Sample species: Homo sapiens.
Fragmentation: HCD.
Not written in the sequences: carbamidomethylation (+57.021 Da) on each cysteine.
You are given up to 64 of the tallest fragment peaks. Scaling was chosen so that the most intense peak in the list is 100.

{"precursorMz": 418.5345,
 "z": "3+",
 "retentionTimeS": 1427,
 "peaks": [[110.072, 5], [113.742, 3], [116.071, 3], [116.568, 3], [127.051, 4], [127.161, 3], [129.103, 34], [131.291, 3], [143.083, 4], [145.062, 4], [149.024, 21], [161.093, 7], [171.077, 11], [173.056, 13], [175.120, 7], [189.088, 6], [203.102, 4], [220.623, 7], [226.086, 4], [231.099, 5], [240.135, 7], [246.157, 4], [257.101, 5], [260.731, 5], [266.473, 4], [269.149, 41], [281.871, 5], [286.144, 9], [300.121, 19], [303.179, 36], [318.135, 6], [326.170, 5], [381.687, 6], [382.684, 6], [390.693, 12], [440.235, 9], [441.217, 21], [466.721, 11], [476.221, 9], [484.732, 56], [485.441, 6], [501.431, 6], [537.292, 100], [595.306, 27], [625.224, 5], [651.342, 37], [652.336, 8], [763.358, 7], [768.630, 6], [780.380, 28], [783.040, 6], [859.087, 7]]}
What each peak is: 175.120 [y1 +R] | 246.157 [y2 +A] | 303.179 [y3 +G] | 440.235 [y4 +H] | 220.623 [y4(2+)] | 537.292 [y5 +P] | 269.149 [y5(2+)] | 651.342 [y6 +N] | 326.170 [y6(2+)] | 780.380 [y7 +E] | 390.693 [y7(2+)] | 441.217 [y8(2+) +T] | 484.732 [y9(2+) +S] | 173.056 [b2 +DG] | 286.144 [b3 +L] | 763.358 [y7-17] | 381.687 [y7-18(2+)] | 145.062 [a2] | 161.093 [int(ST-28)] | 171.077 [int(ST-18)] | 189.088 [int(ST)] | 203.102 [int(TE-28)] | 231.099 [int(TE)] | 110.072 [imm(H)]
Shortlist:
1. DGLSTENPHGAR, probability 0.99
Modifications: none
Elemental formula: C50H80N18O20
Theoretical neutral mass: 1252.5796 Da
Error: +1.6 ppm
Explained intensity: 66%
Bonds covered: 10 of 11
Protein: Tetratricopeptide repeat protein 4 (TTC4, O95801)
Measured neutral mass: 1252.582 Da
Order not fixed by the main ion series: D1-G2